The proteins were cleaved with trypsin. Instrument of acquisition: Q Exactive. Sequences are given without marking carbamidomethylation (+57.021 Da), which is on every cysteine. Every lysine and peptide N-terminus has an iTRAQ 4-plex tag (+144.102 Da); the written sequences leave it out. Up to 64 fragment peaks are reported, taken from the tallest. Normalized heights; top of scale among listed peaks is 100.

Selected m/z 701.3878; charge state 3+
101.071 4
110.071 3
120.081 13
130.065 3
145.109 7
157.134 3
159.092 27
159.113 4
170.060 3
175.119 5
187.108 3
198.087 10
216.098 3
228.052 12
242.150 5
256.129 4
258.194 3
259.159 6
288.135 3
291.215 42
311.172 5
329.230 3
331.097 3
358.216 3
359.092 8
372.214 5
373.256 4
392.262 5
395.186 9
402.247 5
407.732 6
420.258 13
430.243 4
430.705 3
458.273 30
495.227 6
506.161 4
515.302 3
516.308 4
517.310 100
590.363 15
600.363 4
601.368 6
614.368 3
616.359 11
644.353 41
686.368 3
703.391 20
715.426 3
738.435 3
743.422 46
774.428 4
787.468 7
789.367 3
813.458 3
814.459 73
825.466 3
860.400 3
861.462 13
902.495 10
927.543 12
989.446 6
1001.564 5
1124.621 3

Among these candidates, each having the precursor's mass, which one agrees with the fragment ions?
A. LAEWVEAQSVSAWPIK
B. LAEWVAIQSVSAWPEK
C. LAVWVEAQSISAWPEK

Best fit: B
Matched b and y ions stand at 7 for A, 14 for B and 10 for C.

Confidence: very high
Labelled peaks: y1 = 291.22, y2 = 420.26, y3 = 517.31, y3^2 = 259.16, y4 = 703.39, y5 = 774.43, y6 = 861.46, b1 = 258.19, b2 = 329.23, b3 = 458.27, b4 = 644.35, b5 = 743.42, b6 = 814.46, b7 = 927.54, y2-18 = 402.25, y4-17 = 686.37, b9-18 = 1124.62, a4 = 616.36, a5 = 715.43, int. SV-28 = 159.11, int. SV = 187.11, int. QS-18 = 198.09, int. QS = 216.10, int. IQ = 242.15, imm. Q = 101.07, imm. W = 159.09, intact tag = 145.11